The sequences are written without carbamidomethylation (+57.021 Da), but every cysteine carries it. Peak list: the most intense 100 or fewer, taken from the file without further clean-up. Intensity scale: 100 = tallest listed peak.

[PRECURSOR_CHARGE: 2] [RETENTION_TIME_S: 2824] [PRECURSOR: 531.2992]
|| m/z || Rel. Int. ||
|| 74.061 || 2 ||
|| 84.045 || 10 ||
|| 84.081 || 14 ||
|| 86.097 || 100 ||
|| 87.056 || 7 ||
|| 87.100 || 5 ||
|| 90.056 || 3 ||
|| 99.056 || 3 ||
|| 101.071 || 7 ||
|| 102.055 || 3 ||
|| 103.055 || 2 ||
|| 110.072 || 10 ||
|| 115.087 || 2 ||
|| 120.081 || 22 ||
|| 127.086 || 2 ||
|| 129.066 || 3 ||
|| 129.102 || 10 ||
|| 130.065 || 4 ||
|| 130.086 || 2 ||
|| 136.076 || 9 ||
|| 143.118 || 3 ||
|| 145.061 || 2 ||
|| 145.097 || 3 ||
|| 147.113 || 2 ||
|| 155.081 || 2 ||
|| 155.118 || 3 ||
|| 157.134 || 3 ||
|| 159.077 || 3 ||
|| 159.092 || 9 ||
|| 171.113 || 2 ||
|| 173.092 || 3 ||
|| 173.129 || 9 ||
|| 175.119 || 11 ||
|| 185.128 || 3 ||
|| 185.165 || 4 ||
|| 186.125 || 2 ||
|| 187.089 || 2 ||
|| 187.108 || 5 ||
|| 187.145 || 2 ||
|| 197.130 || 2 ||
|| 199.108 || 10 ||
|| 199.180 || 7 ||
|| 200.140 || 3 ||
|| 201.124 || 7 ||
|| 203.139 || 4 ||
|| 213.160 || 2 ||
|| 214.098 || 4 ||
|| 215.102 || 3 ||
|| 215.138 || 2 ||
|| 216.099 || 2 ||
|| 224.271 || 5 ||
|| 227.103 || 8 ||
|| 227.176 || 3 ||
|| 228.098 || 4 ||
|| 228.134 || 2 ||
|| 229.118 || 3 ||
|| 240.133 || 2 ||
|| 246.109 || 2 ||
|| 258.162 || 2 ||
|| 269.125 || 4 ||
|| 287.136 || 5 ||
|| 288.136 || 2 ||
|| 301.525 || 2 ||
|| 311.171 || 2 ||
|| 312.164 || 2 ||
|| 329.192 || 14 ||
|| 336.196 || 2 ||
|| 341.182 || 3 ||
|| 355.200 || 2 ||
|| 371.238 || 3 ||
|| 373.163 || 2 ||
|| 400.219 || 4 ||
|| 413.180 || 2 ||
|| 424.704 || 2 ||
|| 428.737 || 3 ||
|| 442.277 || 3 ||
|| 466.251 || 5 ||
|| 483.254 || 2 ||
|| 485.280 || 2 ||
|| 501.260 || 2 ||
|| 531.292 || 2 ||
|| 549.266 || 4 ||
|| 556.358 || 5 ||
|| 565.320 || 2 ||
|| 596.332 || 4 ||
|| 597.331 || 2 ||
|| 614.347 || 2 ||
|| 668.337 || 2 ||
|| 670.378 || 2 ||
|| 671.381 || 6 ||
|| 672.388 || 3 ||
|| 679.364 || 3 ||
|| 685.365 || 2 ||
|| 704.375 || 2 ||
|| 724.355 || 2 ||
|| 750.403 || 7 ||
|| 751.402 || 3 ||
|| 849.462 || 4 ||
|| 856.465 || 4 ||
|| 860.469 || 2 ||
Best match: ATNITLSASLA
Conf.: 98%
Mods: none | Monoisotopic mass: 1060.5764 Da | Share of listed intensity explained: 33% | Bonds covered: 7 of 10 | Protein match: OsmC family protein (OGH68_29345, A0ABY6IDU7) | Species: Streptomyces peucetius | Observed mass: 1060.584 Da | Residues whose order the peaks leave open: A1-T2, S7-S9
Assignments:
- 86.097: immonium L/I
- 87.056: immonium N
- 87.100: immonium L/I iso1
- 287.136: b3
- 203.139: y2
- 269.125: b3-18
- 228.098: SAS-18 internal
- 596.332: b6-18
- 400.219: b4
- 173.092: b2
- 90.056: y1
- 145.097: a2
- 185.128: y2-18
- 74.061: immonium T
- 501.260: b5
- 246.109: SAS internal
- 614.347: b6
- 483.254: b5-18
- 597.331: b6-18 iso1
- 288.136: b3 iso1
- 531.292: parent^2
- 155.081: b2-18
Apparently also in the isolation window: GSPEWWVANVHPGR, charge 3, m/z 531.26; its peaks: b2 145.061, y1 175.119, y3 329.192, y4 466.251, y5 565.320, y6 679.364, y7 750.403, y8 849.462

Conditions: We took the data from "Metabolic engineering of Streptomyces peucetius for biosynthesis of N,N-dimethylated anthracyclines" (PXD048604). Organism(s): Streptomyces peucetius subsp. caesius. Digestion was done with trypsin. Acquired on Q Exactive HF with HCD.